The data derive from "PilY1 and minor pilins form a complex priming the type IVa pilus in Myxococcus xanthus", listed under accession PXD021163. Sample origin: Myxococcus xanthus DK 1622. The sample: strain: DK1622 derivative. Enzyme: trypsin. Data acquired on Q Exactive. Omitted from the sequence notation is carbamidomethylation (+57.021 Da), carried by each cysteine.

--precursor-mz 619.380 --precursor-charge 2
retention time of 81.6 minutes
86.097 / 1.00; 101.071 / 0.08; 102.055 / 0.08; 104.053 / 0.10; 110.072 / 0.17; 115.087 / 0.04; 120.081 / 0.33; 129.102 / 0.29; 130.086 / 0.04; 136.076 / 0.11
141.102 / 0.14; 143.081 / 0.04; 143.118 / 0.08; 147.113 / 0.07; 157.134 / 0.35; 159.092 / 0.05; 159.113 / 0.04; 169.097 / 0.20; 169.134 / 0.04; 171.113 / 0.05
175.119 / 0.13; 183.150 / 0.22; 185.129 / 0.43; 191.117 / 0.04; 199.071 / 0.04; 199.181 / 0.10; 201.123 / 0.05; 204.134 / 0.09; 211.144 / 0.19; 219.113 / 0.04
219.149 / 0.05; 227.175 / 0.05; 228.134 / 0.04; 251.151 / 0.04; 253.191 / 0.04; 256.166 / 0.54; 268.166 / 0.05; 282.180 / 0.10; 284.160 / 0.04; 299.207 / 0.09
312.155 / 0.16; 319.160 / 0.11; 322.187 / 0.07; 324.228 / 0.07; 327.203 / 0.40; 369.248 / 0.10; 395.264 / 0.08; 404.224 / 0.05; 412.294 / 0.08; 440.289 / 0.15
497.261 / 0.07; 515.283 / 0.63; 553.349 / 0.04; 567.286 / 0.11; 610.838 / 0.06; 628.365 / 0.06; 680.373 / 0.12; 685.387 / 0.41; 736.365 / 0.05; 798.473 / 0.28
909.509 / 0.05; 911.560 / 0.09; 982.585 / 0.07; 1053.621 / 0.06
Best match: ALAALIGLPVDGK
Confidence: 99%
Competing matches: -
Molecular formula: C57H100N14O16 | Explained intensity: 70% | Bond coverage: 10 of 12 | Stretches of unproven order: A1-L2, P9-V10
Fragment annotation: 86.097 (immonium L/I) | 115.087 (int AA-CO) | 129.102 (y1-H2O) | 130.086 (y1-NH3) | 143.081 (int AA) | 143.118 (int IG-CO) | 147.113 (y1) | 157.134 (a2) | 171.113 (int IG) | 183.150 (int LP-CO) | 185.129 (b2) | 199.181 (int LI-CO) | 204.134 (y2) | 211.144 (int LP) | 227.175 (int LI) | 256.166 (b3) | 268.166 (int GLP) | 299.207 (a4) | 312.155 (int PVD) | 319.160 (y3) | 327.203 (b4) | 369.248 (int LAAL) | 412.294 (a5) | 440.289 (b5) | 515.283 (y5) | 628.365 (y6) | 685.387 (y7) | 798.473 (y8) | 911.560 (y9) | 982.585 (y10) | 1053.621 (y11)